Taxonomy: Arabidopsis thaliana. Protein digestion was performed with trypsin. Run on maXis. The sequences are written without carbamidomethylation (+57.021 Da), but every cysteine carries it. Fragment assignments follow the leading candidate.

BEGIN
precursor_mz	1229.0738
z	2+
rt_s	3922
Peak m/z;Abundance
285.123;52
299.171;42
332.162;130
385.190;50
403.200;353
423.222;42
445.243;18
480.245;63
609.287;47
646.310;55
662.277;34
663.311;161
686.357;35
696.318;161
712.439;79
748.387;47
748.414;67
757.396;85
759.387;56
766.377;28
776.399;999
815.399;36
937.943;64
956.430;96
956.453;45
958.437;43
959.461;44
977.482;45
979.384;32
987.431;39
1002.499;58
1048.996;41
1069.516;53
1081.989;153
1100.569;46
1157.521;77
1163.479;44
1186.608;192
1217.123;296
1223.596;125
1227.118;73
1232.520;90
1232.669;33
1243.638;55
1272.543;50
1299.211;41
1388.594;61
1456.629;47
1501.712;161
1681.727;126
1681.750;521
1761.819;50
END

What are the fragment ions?
423.222 is y4, 480.245 is y5 +G, 609.287 is y6 +E, 696.318 is y7 +S, 956.430 is y9 +PY, 1157.521 is y12 +GGS, 1456.629 is y17, 1681.750 is y19 +PQ, 332.162 is b3 +SLM, 403.200 is b4 +A, 663.311 is b6 +PY, 776.399 is b7 +L, 1186.608 is b12, 1501.712 is b17, 1761.819 is b19 +PY, 385.190 is b4-H2O, 299.171 is int(GGAL), 445.243 is int(APYL)

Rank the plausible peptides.
SLMAPYLPQGGAGGGGSPYSEGGALY
Certainty: 99%

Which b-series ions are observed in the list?
b3, b4, b6, b7, b12, b17 and b19.

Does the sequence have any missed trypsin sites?
No site was missed.

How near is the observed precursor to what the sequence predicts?
The error is +0.5 ppm, given a calculated m/z of 1229.0732.

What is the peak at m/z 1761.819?
m/z 1761.819 is b19: the first 19 residues (SLMAPYLPQGGAGGGGSPY), charge 1+.